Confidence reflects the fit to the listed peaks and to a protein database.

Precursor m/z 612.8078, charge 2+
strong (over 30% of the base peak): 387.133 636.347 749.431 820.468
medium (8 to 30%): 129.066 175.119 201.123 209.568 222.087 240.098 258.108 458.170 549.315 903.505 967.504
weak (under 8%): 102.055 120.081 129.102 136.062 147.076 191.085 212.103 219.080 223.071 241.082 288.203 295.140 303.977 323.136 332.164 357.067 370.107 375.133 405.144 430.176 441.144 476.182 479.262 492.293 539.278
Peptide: EQM(ox)AISGGFIR
Confidence: 99%
Alternative assignments: nothing close
Chemical formula: C52H85N15O17S
Error: +3.4 ppm
Intensity explained: 80%
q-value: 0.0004
Protein: Synaptosomal-associated protein 25 (Snap25, P60879)
Position in protein: 125-135
Species: Mus musculus
Residues whose order the peaks leave open: E1-Q2, G8-F9
Identified fragments: a1 102.055, imm(F) 120.081, y1 175.119, M(ox)A-CO internal 191.085, IS internal 201.123, M(ox)A internal 219.080, b2-H2O 240.098, b2-NH3 241.082, b2 258.108, y2 288.203, M(ox)AI internal 332.164, b3-H2O 387.133, b3 405.144, b4-H2O 458.170, b4 476.182, y4 492.293, y10-H2O++ 539.278, y5 549.315, y6 636.347, y7 749.431, y8 820.468, y9-CH4SO 903.505, y9 967.504

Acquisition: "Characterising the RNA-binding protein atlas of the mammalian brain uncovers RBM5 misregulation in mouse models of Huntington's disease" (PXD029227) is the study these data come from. Organism of origin: Mus musculus. Recorded for this sample: material: brain hemisphere dissociated cells; genotype: wild type (R6/2 littermate); treatment: not cross-linked; extract: oligo(dT) pull-down of RNA-bound peptides; method: Q Exactive HF, C18 nanoLC, DDA. Proteolysis was carried out with trypsin. How were the ions fragmented? By HCD.